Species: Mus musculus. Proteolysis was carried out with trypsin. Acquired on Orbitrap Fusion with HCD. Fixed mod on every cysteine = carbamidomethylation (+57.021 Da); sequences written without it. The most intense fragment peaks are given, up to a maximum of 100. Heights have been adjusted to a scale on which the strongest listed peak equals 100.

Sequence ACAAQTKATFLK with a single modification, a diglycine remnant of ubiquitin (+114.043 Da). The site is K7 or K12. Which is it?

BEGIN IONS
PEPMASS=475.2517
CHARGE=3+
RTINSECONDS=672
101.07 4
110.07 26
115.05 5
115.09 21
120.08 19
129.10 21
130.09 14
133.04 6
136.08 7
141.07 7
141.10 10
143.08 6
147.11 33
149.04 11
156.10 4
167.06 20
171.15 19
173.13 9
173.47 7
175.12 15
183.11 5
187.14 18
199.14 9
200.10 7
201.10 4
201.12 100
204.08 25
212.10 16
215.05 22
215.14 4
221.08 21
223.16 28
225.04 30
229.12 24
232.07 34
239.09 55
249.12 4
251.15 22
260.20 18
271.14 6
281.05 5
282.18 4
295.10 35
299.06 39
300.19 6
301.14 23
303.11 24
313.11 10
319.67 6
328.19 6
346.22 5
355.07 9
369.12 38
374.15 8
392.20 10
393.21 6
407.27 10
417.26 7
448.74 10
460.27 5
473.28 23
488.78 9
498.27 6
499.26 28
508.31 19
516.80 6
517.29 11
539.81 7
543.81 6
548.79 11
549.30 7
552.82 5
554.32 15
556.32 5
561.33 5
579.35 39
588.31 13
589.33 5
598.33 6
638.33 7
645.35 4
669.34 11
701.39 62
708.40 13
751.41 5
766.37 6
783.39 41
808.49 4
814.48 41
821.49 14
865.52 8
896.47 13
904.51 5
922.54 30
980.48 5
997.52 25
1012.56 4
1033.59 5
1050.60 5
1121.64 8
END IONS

It is on K7, making the peptide ACAAQTK(gg)ATFLK. For y1 at 147.11, y4 at 508.31 and y5 at 579.35, K7 gives a match and placement on K12 gives none.

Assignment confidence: very strong
Annotation:
579.35	y5
232.07	b2
147.11	y1
922.54	y7
204.08	a2
303.11	b3
129.10	y1-18
508.31	y4
120.08	imm(F)
260.20	y2
821.49	y6
130.09	y1-17
517.29	y8-17^2
407.27	y3
1121.64	y9
374.15	b4
271.14	int. AAQ
133.04	imm(C(cam))
516.80	y8-18^2
561.33	y9^2
1050.60	y8
904.51	y7-18
101.07	imm(Q)